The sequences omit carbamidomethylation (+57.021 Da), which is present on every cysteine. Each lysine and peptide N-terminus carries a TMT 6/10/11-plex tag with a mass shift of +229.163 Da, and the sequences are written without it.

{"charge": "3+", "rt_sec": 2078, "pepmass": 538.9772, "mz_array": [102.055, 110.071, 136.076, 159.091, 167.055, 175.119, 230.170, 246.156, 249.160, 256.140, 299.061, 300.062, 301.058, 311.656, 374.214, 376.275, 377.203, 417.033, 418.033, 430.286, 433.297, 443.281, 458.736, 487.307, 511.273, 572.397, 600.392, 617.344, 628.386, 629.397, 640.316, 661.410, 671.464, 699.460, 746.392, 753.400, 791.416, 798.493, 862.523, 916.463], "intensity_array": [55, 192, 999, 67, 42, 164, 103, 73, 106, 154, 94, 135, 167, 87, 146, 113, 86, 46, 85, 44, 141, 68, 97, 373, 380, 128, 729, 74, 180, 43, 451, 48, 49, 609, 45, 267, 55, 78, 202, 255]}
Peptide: SLGLVYIEHQAR [secure]
Modified residues: only the fixed ones | Precursor mass error: +0.3 ppm | Intensity explained: 78% | Bonds covered: 10 of 11 | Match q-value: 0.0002 | Measured neutral mass: 1613.910 Da
Peak identities:
- 136.076: Y immonium
- 600.392: b(4)
- 699.460: b(5)
- 640.316: y(5)
- 511.273: y(4)
- 487.307: b(3)
- 753.400: y(6)
- 916.463: y(7)
- 862.523: b(6)
- 110.071: H immonium
- 175.119: y(1)
- 256.140: y(4)++
- 374.214: y(3)
- 572.397: a(4)
- 230.170: whole tag
- 458.736: y(7)++
- 311.656: y(5)-H2O++
- 377.203: y(6)++
- 246.156: y(2)
- 102.055: E immonium
- 671.464: a(5)
- 430.286: b(2)

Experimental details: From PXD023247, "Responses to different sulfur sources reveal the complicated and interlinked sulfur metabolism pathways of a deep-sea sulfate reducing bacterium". Sample source (organism): Oceanidesulfovibrio marinus. Sample details: run type: fraction series; strain: CS1; material: cells. Digested with trypsin. Tandem mass spectra were obtained on Q Exactive Plus by means of HCD fragmentation.